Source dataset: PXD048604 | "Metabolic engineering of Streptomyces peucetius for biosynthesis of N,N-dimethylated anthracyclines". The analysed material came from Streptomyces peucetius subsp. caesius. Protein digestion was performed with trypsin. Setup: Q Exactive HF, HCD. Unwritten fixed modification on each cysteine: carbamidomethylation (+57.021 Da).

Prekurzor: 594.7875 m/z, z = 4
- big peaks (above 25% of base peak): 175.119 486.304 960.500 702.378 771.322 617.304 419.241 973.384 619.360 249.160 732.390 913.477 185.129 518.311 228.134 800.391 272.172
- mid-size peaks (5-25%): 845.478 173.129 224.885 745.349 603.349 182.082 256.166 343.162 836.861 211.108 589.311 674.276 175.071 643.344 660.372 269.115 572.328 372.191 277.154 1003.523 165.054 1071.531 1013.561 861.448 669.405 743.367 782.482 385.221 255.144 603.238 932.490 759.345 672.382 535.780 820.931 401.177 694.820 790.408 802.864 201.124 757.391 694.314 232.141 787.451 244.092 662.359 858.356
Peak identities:
y(1) 175.119
y(2) 272.172
y(3) 419.241
y(4) 518.311
y(5) 619.360
y(7) 787.451
y(9) 1003.523
y(12)²⁺ 702.378
b(8) 858.356
b(9) 973.384
y(2)-NH3 255.144
y(6)-H2O 672.382
y(7)-H2O²⁺ 385.221
a(2) 175.071
int. SPAS 343.162
int. DRE 401.177
int. PRFSE 617.304
Proposed peptide: DSPASDREDPRFSEPATVFPR
Est. probability: 90%
Alternatives: -
Explained intensity: 34%; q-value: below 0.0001; Measured neutral mass: 2375.121 Da; Order not shown by the fragments: D1-E8, P10-F12, S13-E14, P15-A16